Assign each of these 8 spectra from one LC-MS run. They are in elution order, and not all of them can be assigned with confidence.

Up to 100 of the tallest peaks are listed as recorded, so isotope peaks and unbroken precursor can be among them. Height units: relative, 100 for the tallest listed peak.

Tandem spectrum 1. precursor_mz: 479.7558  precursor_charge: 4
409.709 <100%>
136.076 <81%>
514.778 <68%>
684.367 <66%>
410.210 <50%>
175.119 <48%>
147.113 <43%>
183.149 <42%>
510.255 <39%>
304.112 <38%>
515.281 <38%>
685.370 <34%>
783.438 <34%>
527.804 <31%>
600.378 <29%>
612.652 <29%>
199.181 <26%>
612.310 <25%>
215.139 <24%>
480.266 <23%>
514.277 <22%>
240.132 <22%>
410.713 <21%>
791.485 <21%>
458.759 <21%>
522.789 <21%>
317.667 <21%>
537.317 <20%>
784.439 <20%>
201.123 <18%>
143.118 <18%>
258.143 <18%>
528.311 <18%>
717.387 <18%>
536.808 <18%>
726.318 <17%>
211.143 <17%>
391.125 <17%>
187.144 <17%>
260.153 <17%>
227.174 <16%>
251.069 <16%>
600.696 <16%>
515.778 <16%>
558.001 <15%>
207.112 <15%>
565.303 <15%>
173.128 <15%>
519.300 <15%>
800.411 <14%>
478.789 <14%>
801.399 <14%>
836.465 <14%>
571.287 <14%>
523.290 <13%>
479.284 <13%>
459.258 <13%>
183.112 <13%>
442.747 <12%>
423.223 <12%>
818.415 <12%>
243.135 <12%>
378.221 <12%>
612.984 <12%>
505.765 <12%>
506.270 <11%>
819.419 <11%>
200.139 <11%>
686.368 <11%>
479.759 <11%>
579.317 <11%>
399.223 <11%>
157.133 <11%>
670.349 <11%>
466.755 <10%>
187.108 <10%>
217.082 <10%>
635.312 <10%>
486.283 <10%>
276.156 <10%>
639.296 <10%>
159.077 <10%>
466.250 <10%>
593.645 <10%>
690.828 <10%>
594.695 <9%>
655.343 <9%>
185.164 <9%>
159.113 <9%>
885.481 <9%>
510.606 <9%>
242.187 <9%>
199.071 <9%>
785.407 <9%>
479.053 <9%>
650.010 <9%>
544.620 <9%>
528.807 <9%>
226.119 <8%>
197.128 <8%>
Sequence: LLEKGIHPTTVSESFEK as its M+1 isotope - highly likely
Explained peaks: 147.113 [y(1)+]; 199.181 [a(2)+]; 227.174 [b(2)+]; 258.143 [y(2)-H2O+]; 276.156 [y(2)+]; 423.223 [y(3)+]; 486.283 [b(9)-H2O++]; 510.255 [y(4)+]; 536.808 [b(10)-H2O++]; 639.296 [y(5)+]; 726.318 [y(6)+]; 791.485 [b(7)+]

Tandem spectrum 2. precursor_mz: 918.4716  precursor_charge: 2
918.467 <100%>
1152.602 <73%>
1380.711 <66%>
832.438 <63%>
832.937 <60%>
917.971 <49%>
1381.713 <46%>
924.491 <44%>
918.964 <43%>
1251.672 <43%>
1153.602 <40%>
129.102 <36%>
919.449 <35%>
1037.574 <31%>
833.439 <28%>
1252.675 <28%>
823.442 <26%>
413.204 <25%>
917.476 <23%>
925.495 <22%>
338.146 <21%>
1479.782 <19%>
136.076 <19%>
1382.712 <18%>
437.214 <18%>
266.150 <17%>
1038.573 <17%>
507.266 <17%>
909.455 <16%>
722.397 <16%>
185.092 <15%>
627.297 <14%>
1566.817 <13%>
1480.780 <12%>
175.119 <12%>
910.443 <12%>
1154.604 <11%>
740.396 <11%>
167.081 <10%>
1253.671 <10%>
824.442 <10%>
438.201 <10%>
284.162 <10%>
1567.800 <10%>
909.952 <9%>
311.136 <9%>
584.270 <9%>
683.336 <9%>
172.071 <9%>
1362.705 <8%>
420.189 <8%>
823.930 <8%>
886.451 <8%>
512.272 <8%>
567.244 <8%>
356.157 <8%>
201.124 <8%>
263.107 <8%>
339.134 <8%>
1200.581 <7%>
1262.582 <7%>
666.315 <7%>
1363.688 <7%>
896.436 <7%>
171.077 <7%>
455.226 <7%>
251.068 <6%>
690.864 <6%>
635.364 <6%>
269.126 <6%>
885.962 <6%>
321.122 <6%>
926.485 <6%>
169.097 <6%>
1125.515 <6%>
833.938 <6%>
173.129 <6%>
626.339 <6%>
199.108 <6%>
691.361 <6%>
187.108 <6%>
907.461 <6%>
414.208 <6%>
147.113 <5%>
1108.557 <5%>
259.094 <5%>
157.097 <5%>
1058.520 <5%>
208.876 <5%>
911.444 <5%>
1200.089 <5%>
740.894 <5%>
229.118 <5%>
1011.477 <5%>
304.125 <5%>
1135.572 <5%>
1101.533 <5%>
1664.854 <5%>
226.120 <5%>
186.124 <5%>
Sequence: GNPSVEVDITTSKGQFR as its M+1 isotope - almost certain
Explained peaks: 157.097 [int PS-CO]; 167.081 [int PS-H2O]; 169.097 [int SV-H2O]; 172.071 [b(2)+]; 175.119 [y(1)+]; 185.092 [int PS]; 186.124 [int KG]; 187.108 [int SV]; 201.124 [int VE-CO]; 229.118 [int VE]; 266.150 [int PSV-H2O]; 269.126 [b(3)+]; 284.162 [int PSV]; 338.146 [b(4)-H2O+]; 339.134 [b(4)-NH3+]; 356.157 [b(4)+]; 413.204 [int PSVE]; 414.208 [int PSVE iso1]; 437.214 [b(5)-H2O+]; 438.201 [b(5)-NH3+]; 455.226 [b(5)+]; 507.266 [y(4)+]; 512.272 [int PSVEV]; 567.244 [b(6)-NH3+]; 584.270 [b(6)+]; 626.339 [y(11)++]; 627.297 [int PSVEVD]; 635.364 [y(5)+]; 666.315 [b(7)-NH3+]; 683.336 [b(7)+]; 690.864 [y(12)++]; 691.361 [y(12)++ iso1]; 722.397 [y(6)+]; 740.396 [y(13)++]; 740.894 [y(13)++ iso1]; 823.442 [y(7)+]; 823.930 [y(15)-NH3++]; 824.442 [y(7)+ iso1]; 832.438 [y(15)++]; 832.937 [y(15)++ iso1]; 833.439 [y(15)++ iso2]; 833.938 [y(15)++ iso3]; 907.461 [y(8)-NH3+]; 909.455 [parent-NH3++]; 909.952 [parent-NH3++ iso1]; 917.971 [parent++]; 918.467 [parent++ iso1]; 918.964 [parent++ iso2]; 924.491 [y(8)+]; 925.495 [y(8)+ iso1]; 1037.574 [y(9)+]; 1038.573 [y(9)+ iso1]; 1135.572 [y(10)-NH3+]; 1152.602 [y(10)+]; 1153.602 [y(10)+ iso1]; 1154.604 [y(10)+ iso2]; 1251.672 [y(11)+]; 1252.675 [y(11)+ iso1]; 1253.671 [y(11)+ iso2]; 1362.705 [y(12)-H2O+]; 1363.688 [y(12)-NH3+]; 1380.711 [y(12)+]; 1381.713 [y(12)+ iso1]; 1382.712 [y(12)+ iso2]; 1479.782 [y(13)+]; 1480.780 [y(13)+ iso1]; 1566.817 [y(14)+]

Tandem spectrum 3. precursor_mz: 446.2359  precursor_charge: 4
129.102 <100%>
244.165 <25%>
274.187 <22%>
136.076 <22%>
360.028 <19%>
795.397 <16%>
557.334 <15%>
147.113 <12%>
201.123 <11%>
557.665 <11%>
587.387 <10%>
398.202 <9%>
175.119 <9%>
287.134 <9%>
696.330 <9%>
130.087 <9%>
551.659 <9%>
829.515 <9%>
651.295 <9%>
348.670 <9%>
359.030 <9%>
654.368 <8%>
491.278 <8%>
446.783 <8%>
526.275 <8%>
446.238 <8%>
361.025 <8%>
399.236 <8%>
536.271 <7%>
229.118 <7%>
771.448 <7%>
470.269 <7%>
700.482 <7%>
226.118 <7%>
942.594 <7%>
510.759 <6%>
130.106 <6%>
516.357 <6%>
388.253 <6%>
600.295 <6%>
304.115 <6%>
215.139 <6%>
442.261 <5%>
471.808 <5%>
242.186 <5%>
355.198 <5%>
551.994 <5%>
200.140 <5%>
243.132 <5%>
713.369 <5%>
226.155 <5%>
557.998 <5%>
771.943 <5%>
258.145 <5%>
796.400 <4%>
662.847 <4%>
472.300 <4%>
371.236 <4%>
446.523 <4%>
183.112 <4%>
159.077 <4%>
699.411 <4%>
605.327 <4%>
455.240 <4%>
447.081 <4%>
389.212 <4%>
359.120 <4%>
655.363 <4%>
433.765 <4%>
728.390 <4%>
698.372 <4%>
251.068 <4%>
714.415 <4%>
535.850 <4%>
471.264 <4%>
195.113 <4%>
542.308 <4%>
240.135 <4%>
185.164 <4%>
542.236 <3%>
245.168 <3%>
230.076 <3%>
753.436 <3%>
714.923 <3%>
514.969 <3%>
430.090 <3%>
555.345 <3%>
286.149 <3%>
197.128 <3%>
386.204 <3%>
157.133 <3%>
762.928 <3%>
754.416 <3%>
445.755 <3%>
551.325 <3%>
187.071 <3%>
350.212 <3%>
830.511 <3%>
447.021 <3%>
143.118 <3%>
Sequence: TGQVADDLDLVKHDVR as its M+1 isotope - almost certain
Explained peaks: 159.077 [b(2)+]; 175.119 [y(1)+]; 195.113 [y(3)++]; 274.187 [y(2)+]; 287.134 [b(3)+]; 386.204 [b(4)+]; 389.212 [y(3)+]; 433.765 [y(7)++]; 491.278 [y(8)++]; 526.275 [y(4)+]; 536.271 [b(15)+++]; 605.327 [y(10)++]; 654.368 [y(5)+]; 662.847 [y(11)++]; 698.372 [y(12)++]; 753.436 [y(6)+]; 795.397 [b(15)-NH3++]

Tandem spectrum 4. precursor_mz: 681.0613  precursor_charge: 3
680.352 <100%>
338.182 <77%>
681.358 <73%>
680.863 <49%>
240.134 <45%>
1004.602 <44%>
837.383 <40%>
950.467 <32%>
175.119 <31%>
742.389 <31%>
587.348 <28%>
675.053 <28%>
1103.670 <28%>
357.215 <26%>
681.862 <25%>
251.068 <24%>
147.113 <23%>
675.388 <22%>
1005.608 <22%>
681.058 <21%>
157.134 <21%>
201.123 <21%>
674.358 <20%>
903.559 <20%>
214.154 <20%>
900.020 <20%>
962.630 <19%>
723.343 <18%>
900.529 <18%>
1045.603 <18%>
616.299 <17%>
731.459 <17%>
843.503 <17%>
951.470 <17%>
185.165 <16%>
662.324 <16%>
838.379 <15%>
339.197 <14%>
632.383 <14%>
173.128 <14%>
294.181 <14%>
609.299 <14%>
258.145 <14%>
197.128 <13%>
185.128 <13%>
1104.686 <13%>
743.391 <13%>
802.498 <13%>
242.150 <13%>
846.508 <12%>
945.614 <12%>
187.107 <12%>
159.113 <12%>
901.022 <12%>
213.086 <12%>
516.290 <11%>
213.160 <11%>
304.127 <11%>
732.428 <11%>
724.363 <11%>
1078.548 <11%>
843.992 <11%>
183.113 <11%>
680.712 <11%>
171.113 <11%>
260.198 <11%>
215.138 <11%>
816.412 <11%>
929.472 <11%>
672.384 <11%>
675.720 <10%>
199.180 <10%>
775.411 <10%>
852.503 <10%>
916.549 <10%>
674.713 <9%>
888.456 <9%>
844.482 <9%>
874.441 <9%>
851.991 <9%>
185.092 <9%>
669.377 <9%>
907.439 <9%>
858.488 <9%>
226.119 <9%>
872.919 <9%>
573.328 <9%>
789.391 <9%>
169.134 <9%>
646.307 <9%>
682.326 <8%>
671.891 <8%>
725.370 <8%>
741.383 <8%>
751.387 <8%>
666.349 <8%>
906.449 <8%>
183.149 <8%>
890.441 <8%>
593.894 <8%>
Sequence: QIIGRPVVVKLNNGVDYR as its M+1 isotope - almost certain
Explained peaks: 175.119 [y(1)+]; 214.154 [a(2)+]; 242.150 [b(2)+]; 338.182 [y(2)+]; 593.894 [b(11)-NH3++]; 609.299 [y(5)+]; 675.053 [parent-NH3+++]; 675.388 [parent-NH3+++ iso1]; 675.720 [parent-NH3+++ iso2]; 723.343 [y(6)+]; 837.383 [y(7)+]; 838.379 [y(7)+ iso1]; 846.508 [b(8)-NH3+]; 851.991 [b(16)++]; 900.020 [y(16)++]; 900.529 [y(16)++ iso1]; 950.467 [y(8)+]; 951.470 [y(8)+ iso1]; 1078.548 [y(9)+]

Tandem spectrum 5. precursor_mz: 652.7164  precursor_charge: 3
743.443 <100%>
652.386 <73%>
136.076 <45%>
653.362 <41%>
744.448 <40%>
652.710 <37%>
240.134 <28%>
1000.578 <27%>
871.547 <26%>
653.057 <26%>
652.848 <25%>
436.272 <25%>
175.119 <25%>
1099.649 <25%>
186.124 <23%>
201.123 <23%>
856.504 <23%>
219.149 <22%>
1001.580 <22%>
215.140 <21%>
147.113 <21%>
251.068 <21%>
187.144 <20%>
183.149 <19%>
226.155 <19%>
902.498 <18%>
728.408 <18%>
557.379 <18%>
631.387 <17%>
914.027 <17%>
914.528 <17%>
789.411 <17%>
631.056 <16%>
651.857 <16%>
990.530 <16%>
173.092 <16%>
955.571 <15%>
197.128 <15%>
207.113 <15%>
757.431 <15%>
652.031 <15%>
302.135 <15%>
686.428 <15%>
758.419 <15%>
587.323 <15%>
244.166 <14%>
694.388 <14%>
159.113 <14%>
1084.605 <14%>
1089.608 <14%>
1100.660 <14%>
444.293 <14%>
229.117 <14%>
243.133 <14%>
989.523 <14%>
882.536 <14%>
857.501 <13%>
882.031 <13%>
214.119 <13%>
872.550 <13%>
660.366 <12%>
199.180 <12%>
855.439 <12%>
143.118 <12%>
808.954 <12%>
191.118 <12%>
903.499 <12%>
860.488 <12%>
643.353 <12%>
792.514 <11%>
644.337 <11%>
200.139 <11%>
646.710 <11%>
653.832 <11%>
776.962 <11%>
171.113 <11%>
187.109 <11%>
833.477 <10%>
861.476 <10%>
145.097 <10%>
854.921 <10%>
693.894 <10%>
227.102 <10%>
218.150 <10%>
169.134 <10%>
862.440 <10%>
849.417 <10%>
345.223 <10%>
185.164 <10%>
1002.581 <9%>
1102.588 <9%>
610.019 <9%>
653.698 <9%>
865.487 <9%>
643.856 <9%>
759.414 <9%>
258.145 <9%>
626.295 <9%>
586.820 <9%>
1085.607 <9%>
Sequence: KPLGM[Oxidation]TLVVEKGELVVAR as its M+1 isotope - almost certain
Explained peaks: 175.119 [y(1)+]; 226.155 [b(2)+]; 345.223 [y(3)+]; 436.272 [y(8)++]; 444.293 [y(4)+]; 557.379 [y(5)+]; 631.056 [parent-CH4SO+++]; 631.387 [parent-CH4SO+++ iso1]; 644.337 [b(6)+]; 646.710 [parent-NH3+++]; 652.386 [parent+++]; 686.428 [y(6)+]; 743.443 [y(7)+]; 744.448 [y(7)+ iso1]; 757.431 [b(7)+]; 776.962 [y(15)-CH4SO++]; 808.954 [y(15)++]; 856.504 [b(8)+]; 857.501 [b(8)+ iso1]; 865.487 [y(16)++]; 871.547 [y(8)+]; 872.550 [y(8)+ iso1]; 882.031 [y(17)-CH4SO++]; 882.536 [y(17)-CH4SO++ iso1]; 914.027 [y(17)++]; 914.528 [y(17)++ iso1]; 955.571 [b(9)+]; 1000.578 [y(9)+]; 1001.580 [y(9)+ iso1]; 1002.581 [y(9)+ iso2]; 1084.605 [b(10)+]; 1085.607 [b(10)+ iso1]; 1099.649 [y(10)+]; 1100.660 [y(10)+ iso1]

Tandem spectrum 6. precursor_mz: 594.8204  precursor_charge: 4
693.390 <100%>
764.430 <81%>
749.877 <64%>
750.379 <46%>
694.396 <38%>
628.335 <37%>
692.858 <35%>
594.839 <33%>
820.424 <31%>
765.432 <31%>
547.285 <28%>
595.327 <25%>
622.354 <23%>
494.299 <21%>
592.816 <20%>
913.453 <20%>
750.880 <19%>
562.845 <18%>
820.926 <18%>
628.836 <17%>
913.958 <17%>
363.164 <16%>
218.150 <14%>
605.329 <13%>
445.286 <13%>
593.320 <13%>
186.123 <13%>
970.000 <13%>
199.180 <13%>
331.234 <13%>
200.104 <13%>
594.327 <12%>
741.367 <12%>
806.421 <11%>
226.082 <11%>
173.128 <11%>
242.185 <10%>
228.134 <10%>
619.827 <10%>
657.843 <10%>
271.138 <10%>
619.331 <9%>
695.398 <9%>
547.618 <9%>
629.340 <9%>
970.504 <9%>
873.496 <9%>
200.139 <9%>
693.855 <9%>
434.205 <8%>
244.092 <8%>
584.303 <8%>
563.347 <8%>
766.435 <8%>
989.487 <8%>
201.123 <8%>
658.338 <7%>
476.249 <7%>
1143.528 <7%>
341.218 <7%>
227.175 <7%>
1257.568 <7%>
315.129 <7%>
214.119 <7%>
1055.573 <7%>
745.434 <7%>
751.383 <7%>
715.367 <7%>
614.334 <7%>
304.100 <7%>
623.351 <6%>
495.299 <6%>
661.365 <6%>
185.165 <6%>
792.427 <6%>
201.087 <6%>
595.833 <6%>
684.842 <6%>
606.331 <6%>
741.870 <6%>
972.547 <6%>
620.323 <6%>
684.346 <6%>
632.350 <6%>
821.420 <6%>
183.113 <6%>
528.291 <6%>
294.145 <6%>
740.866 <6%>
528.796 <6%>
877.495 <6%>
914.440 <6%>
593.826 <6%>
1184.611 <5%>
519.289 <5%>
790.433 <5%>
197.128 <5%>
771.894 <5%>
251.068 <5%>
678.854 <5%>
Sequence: IKNTKVNQEEAENLAAQYLAK as its M+1 isotope - almost certain
Explained peaks: 186.123 [int VN-CO]; 200.104 [int AQ]; 200.139 [y(2)-H2O+]; 201.087 [int EA]; 201.123 [y(2)-NH3+]; 214.119 [int VN]; 218.150 [y(2)+]; 226.082 [int EN-H2O]; 228.134 [int NL]; 242.185 [b(2)+]; 244.092 [int EN]; 271.138 [int AAQ]; 315.129 [int AEN]; 331.234 [y(3)+]; 363.164 [int AQY]; 434.205 [int AAQY]; 476.249 [int AQYL]; 494.299 [y(4)+]; 495.299 [y(4)+ iso1]; 519.289 [b(9)-H2O++]; 528.291 [b(9)++]; 528.796 [b(9)++ iso1]; 584.303 [b(10)-NH3++]; 592.816 [b(10)++]; 593.320 [b(10)++ iso1]; 593.826 [b(10)++ iso2]; 605.329 [y(5)-NH3+]; 606.331 [y(5)-NH3+ iso1]; 619.331 [b(11)-H2O++]; 619.827 [b(11)-NH3++]; 620.323 [b(11)-NH3++ iso1]; 622.354 [y(5)+]; 628.335 [b(11)++]; 628.836 [b(11)++ iso1]; 629.340 [b(11)++ iso2]; 684.346 [b(12)-NH3++]; 684.842 [b(12)-NH3++ iso1]; 692.858 [b(12)++]; 693.390 [y(6)+]; 694.396 [y(6)+ iso1]; 695.398 [y(6)+ iso2]; 740.866 [b(13)-H2O++]; 741.367 [b(13)-NH3++]; 741.870 [b(13)-NH3++ iso1]; 749.877 [b(13)++]; 750.379 [b(13)++ iso1]; 750.880 [b(13)++ iso2]; 751.383 [b(13)++ iso3]; 764.430 [y(7)+]; 765.432 [y(7)+ iso1]; 766.435 [y(7)+ iso2]; 792.427 [parent+++]; 806.421 [b(14)++]; 1055.573 [b(9)+]; 1184.611 [b(10)+]

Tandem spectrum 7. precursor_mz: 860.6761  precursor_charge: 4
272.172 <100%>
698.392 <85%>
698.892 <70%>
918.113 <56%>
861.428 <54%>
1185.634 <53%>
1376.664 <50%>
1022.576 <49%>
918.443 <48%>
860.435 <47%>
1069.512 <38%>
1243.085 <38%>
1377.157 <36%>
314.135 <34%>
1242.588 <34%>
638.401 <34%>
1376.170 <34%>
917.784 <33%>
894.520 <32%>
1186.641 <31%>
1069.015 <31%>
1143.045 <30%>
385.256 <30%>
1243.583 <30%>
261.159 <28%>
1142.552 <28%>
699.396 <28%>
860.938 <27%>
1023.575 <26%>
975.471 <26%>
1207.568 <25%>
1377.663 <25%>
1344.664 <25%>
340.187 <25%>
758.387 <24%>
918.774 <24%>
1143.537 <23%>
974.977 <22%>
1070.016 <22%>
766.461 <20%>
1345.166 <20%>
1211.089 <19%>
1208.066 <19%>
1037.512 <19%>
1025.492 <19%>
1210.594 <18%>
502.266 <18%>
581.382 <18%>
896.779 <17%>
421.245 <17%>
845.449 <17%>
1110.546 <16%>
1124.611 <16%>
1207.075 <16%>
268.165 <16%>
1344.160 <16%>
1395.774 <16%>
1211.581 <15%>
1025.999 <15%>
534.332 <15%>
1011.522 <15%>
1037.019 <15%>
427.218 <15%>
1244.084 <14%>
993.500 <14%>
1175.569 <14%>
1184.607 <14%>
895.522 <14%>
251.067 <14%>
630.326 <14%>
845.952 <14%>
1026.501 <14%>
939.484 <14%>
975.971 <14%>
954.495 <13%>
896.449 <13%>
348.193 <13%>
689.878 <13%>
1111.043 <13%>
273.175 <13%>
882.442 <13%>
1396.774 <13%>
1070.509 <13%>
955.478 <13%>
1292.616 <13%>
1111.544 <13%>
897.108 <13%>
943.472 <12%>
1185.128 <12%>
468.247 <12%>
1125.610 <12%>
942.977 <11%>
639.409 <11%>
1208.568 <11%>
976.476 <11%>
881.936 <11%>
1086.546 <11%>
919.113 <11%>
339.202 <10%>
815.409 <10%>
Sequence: FLSPELPAVAEFSTGETM[Oxidation]GHSGDRLAAAFGISR as its M+2 isotope - highly likely
Explained peaks: 261.159 [b(2)+]; 268.165 [int PAV]; 314.135 [int SPE]; 339.202 [int PAVA]; 340.187 [int PEL]; 348.193 [b(3)+]; 427.218 [int LSPE]; 468.247 [int PAVAE]; 881.936 [y(17)++]; 882.442 [y(17)++ iso1]; 917.784 [y(27)+++]; 918.113 [y(27)+++ iso1]; 918.443 [y(27)+++ iso2]; 918.774 [y(27)+++ iso3]; 942.977 [y(19)-CH4SO++]; 943.472 [y(19)-CH4SO++ iso1]; 955.478 [y(28)+++]; 974.977 [y(19)++]; 975.471 [y(19)++ iso1]; 975.971 [y(19)++ iso2]; 976.476 [y(19)++ iso3]; 993.500 [y(20)-CH4SO++]; 1025.492 [y(20)++]; 1025.999 [y(20)++ iso1]; 1026.501 [y(20)++ iso2]; 1037.019 [y(21)-CH4SO++]; 1037.512 [y(21)-CH4SO++ iso1]; 1069.015 [y(21)++]; 1069.512 [y(21)++ iso1]; 1070.016 [y(21)++ iso2]; 1070.509 [y(21)++ iso3]; 1110.546 [y(22)-CH4SO++]; 1111.043 [y(22)-CH4SO++ iso1]; 1111.544 [y(22)-CH4SO++ iso2]; 1142.552 [y(22)++]; 1143.045 [y(22)++ iso1]; 1143.537 [y(22)++ iso2]; 1207.075 [y(23)++]; 1207.568 [y(23)++ iso1]; 1208.066 [y(23)++ iso2]; 1208.568 [y(23)++ iso3]; 1210.594 [y(24)-CH4SO++]; 1211.089 [y(24)-CH4SO++ iso1]; 1211.581 [y(24)-CH4SO++ iso2]; 1242.588 [y(24)++]; 1243.085 [y(24)++ iso1]; 1243.583 [y(24)++ iso2]; 1244.084 [y(24)++ iso3]; 1344.160 [y(27)-CH4SO++]; 1344.664 [y(27)-CH4SO++ iso1]; 1345.166 [y(27)-CH4SO++ iso2]; 1376.170 [y(27)++]; 1376.664 [y(27)++ iso1]; 1377.157 [y(27)++ iso2]; 1377.663 [y(27)++ iso3]

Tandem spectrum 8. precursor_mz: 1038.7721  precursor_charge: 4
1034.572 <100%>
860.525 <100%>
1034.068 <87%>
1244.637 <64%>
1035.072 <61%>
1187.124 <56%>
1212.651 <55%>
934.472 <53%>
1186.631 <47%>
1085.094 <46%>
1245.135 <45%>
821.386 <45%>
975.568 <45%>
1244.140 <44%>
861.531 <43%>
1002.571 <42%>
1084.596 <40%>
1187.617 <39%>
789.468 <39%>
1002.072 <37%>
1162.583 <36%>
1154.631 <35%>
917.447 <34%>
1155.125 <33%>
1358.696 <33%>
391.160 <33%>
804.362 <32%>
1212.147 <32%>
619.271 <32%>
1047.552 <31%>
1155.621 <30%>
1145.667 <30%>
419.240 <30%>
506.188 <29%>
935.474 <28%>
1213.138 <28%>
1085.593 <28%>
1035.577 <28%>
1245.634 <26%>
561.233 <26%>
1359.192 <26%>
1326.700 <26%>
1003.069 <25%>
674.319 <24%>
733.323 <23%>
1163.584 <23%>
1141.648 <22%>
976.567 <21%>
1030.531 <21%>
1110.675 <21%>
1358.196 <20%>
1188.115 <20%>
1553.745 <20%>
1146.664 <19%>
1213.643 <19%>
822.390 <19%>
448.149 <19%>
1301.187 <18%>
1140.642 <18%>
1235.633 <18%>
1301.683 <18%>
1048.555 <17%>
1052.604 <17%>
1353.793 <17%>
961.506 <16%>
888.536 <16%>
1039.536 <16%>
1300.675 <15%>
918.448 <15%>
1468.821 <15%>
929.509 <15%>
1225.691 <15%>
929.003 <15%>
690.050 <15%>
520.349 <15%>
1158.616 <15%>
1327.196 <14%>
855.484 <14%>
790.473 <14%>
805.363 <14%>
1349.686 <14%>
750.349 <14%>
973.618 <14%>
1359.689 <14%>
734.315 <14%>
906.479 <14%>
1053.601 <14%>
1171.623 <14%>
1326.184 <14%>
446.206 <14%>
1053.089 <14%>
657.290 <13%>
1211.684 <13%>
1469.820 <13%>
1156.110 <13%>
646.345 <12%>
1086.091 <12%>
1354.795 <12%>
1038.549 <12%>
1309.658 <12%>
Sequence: FLLDNM[Oxidation]AIIDFQDLDGMTPLM[Dioxidation]AAVDKDHLPTAAFLLK - about even; alternatively FLLDNM[Oxidation]AIIDFQDLDGM[Dioxidation]TPLMAAVDKDHLPTAAFLLK - less likely
The site of the modification is ambiguous.
Explained peaks, assuming the first: 391.160 [int DFQ]; 446.206 [int NM[Oxidation]AI]; 448.149 [int DNM[Oxidation]A]; 506.188 [int DFQD]; 520.349 [y(4)+]; 733.323 [b(6)-NH3+]; 750.349 [b(6)+]; 804.362 [b(7)-NH3+]; 805.363 [b(7)-NH3+ iso1]; 821.386 [b(7)+]; 822.390 [b(7)+ iso1]; 855.484 [y(16)++]; 860.525 [y(8)+]; 861.531 [y(8)+ iso1]; 906.479 [a(8)+]; 917.447 [b(8)-NH3+]; 918.448 [b(8)-NH3+ iso1]; 934.472 [b(8)+]; 935.474 [b(8)+ iso1]; 973.618 [y(9)+]; 1030.531 [b(9)-NH3+]; 1047.552 [b(9)+]; 1048.555 [b(9)+ iso1]; 1110.675 [y(10)+]; 1162.583 [b(10)+]; 1163.584 [b(10)+ iso1]; 1186.631 [y(22)++]; 1187.124 [y(22)++ iso1]; 1187.617 [y(22)++ iso2]; 1188.115 [y(22)++ iso3]; 1225.691 [y(11)+]; 1235.633 [y(23)-NH3++]; 1244.140 [y(23)++]; 1244.637 [y(23)++ iso1]; 1245.135 [y(23)++ iso2]; 1245.634 [y(23)++ iso3]; 1300.675 [y(24)++]; 1301.187 [y(24)++ iso1]; 1301.683 [y(24)++ iso2]; 1309.658 [b(11)+]; 1349.686 [y(25)-NH3++]; 1353.793 [y(12)+]; 1354.795 [y(12)+ iso1]; 1358.196 [y(25)++]; 1358.696 [y(25)++ iso1]; 1359.192 [y(25)++ iso2]; 1359.689 [y(25)++ iso3]; 1468.821 [y(13)+]; 1469.820 [y(13)+ iso1]

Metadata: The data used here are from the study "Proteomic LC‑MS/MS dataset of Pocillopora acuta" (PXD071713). organism=Pocillopora acuta. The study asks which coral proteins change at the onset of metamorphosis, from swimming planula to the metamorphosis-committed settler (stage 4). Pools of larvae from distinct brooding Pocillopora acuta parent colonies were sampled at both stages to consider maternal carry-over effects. Experimental condition: material: whole larvae (pool of 10); time: planula larva. The protease here was trypsin. Fragmentation: HCD; instrument: Q Exactive HF.